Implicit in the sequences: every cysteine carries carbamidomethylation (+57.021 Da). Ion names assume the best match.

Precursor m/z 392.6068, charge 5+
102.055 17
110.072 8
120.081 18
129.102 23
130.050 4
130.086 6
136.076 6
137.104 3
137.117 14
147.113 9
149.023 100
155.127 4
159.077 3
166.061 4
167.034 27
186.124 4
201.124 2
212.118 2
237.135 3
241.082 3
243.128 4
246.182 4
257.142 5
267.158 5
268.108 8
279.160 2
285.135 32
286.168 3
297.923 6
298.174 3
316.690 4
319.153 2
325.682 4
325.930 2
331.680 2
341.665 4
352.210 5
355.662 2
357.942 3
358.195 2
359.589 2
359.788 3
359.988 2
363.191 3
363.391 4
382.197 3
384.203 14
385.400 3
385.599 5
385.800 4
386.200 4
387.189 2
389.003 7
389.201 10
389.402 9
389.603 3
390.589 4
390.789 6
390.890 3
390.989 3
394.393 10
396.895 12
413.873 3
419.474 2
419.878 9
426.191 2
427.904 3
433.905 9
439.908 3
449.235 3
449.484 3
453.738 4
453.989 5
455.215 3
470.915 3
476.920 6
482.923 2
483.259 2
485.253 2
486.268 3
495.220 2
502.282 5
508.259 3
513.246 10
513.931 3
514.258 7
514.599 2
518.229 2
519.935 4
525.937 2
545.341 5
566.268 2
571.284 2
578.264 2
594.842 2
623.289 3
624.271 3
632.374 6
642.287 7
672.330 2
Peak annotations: 147.113 y1, 246.182 y2, 545.341 y5, 632.374 y6, 316.690 y6++, 352.210 y7++, 502.282 y10++, 594.842 y12++, 396.895 y12+++, 439.908 y13+++, 482.923 y14+++, 525.937 y15+++, 363.191 y17^5, 285.135 b2, 384.203 b3, 513.246 b4, 642.287 b5, 571.284 b10++, 129.102 y1-H2O, 130.086 y1-NH3, 257.142 a2, 485.253 a4, 389.003 parent-H2O^5, 389.201 parent-NH3^5, 495.220 HVEE internal, 102.055 Imm-E, 110.072 Imm-H, 120.081 Imm-F, 363.391 y17^5 iso1, 389.402 parent-NH3^5 iso1, 389.603 parent-NH3^5 iso2, 483.259 y14+++ iso1
Top hit: FHVEEEGKGKDASGNKVK
Est. probability: 99%
PTMs: none; Chemical formula: C84H135N25O29; Calculated monoisotopic mass: 1957.9858 Da; Backbone bonds with an ion: 13 of 17; From protein: Phosphoglycerate kinase 1 (PGK1, P00558); Protein positions: 124-141; Protein's organism: Homo sapiens

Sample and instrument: organism=Homo sapiens. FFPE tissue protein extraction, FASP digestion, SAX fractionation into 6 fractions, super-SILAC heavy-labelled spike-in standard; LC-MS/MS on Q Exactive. Sample conditions: material: prostate tissue, FFPE radical prostatectomy; extract: whole cell protein extract, FASP digest; method: super-SILAC spike-in, SAX fractionation, Q Exactive. Proteins were digested with trypsin. Dissociation method: HCD.